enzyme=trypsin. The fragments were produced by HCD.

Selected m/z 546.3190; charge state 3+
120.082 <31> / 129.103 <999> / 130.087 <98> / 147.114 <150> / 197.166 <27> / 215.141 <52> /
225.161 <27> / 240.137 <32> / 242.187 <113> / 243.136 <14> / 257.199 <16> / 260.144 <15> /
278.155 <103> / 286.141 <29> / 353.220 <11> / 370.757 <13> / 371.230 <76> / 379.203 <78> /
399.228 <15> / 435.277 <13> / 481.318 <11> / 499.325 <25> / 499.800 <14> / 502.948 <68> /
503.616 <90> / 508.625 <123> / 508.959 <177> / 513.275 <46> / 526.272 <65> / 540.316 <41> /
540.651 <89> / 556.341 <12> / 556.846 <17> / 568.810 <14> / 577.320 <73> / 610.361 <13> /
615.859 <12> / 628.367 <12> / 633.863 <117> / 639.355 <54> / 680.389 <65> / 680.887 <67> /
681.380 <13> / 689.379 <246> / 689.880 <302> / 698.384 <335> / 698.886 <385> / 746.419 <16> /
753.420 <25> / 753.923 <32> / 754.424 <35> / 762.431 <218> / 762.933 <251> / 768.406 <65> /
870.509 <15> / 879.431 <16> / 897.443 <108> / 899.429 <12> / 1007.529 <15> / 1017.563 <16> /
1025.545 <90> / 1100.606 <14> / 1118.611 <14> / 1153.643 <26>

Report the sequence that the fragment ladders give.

Precursor: m/z 546.3190; charge: 3+; neutral mass: 1635.935 Da.

For the y series, read from the C-terminus and start from water plus a proton (19.018):
y1 147.114: +128.096 = K
y2 278.155: +131.041 = M
y3 379.203: +101.048 = T
y4 526.272: +147.069 = F
y5 639.355: +113.083 = L/I
y6 768.406: +129.051 = E
y7 897.443: +129.037 = E
y8 1025.545: +128.102 = K
y9 1153.643: +128.098 = K
Last y ion to whole peptide (MH+): 483.30 = an unresolved gap

From a start of one proton (1.007), the b ions read from the N-terminal end:
b2 242.187: +241.180 = a gap (could be K + L/I, in either order)
b3 371.230: +129.043 = E

The complement of y 1153.643 lies 113.08 from b 371.230: L/I

Combined: (241.180 Da)ELKKEELFTMK. These steps give only the mass of each gap. Leu and Ile weigh the same, so both are written L.

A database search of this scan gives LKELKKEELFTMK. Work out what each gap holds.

241.180: LK, 241.179 by calculation
Whole peptide: calculated 1635.927 Da, measured 1635.935.

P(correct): 99%
Identified fragments:
147.11: y1
278.16: y2
379.20: y3
526.27: y4
639.36: y5
768.41: y6
897.44: y7
1025.55: y8
513.28: y8++
1153.64: y9
577.32: y9++
633.86: y10++
698.38: y11++
762.43: y12++
508.63: y12+++
242.19: b2
371.23: b3
370.76: b6++
435.28: b7++
499.80: b8++
556.34: b9++
129.10: y1-H2O
130.09: y1-NH3
260.14: y2-H2O
879.43: y7-H2O
1007.53: y8-H2O
568.81: y9-NH3++
689.38: y11-H2O++
753.42: y12-H2O++
753.92: y12-NH3++
225.16: b2-NH3
353.22: b3-H2O
540.32: p-H2O+++
215.14: internal EL-CO
243.14: internal EL
257.20: internal KK
499.33: internal KELK
120.08: Imm-F
508.96: y12+++ 13C
689.88: y11-H2O++ 13C
698.89: y11++ 13C
754.42: y12-NH3++ 13C
762.93: y12++ 13C